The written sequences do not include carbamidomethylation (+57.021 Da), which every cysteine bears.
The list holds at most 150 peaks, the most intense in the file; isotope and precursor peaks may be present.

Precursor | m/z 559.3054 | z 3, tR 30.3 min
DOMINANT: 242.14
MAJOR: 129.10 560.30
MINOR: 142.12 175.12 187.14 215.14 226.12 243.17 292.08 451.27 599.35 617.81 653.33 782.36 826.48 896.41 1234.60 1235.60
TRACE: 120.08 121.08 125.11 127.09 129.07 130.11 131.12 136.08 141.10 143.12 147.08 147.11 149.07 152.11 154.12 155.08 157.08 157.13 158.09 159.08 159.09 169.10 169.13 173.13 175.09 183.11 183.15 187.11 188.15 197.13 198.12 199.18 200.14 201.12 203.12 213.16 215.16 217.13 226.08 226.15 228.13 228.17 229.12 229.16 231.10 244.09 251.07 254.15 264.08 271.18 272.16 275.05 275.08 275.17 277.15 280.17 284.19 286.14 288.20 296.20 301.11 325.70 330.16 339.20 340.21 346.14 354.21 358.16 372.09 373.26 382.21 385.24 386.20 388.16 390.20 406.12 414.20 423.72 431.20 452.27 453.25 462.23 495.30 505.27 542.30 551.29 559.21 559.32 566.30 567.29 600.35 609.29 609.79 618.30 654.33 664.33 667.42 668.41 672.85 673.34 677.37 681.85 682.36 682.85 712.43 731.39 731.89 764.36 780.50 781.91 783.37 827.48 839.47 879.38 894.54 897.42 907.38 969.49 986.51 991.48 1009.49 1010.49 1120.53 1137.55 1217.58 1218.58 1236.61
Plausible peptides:
1. LTVKPQINESDYIR [0.99]
Modified residues: none
Formula: C74H122N20O24
Precursor error: +0.2 ppm
Matched intensity: 38%
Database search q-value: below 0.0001
Protein match: General secretion pathway protein D (gspD, Q1D9E0)
Position in protein: 606-619
Observed mass: 1674.894 Da
Peaks accounted for: 136.08 (Imm-Y), 158.09 (y1-NH3), 175.12 (y1), 187.14 (a2), 188.15 (a2 M+1), 197.13 (b2-H2O), 215.14 (b2), 271.18 (y2-NH3), 288.20 (y2), 296.20 (b3-H2O), 325.70 (b6-NH3²⁺), 339.20 (PQI internal), 340.21 (PQI internal M+1), 354.21 (KPQ internal), 451.27 (y3), 452.27 (y3 M+1), 453.25 (PQIN internal), 566.30 (y4), 567.29 (y4 M+1), 609.29 (y10-NH3²⁺), 609.79 (y10-NH3²⁺ M+1), 617.81 (y10²⁺), 618.30 (y10²⁺ M+1), 653.33 (y5), 654.33 (y5 M+1), 667.42 (b6), 672.85 (y11-H2O²⁺), 673.34 (y11-NH3²⁺), 681.85 (y11²⁺), 682.36 (y11²⁺ M+1), 731.39 (y12²⁺), 731.89 (y12²⁺ M+1), 764.36 (y6-H2O), 780.50 (b7), 781.91 (y13²⁺), 782.36 (y6), 783.37 (y6 M+1), 879.38 (y7-NH3), 894.54 (b8), 896.41 (y7), 897.42 (y7 M+1), 991.48 (y8-H2O), 1009.49 (y8), 1010.49 (y8 M+1), 1120.53 (y9-NH3), 1137.55 (y9), 1217.58 (y10-NH3), 1218.58 (y10-NH3 M+1), 1234.60 (y10), 1235.60 (y10 M+1), 1236.61 (y10 M+2)

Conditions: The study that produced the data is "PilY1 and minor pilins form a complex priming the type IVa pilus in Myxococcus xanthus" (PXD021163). The specimen is from Myxococcus xanthus DK 1622. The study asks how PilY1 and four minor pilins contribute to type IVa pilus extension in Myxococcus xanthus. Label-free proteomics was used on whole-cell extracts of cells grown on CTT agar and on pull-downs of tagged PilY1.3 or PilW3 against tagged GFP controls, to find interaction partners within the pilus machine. Experimental condition: strain: DK1622 derivative. Digestion: trypsin. Spectrometer: Q Exactive.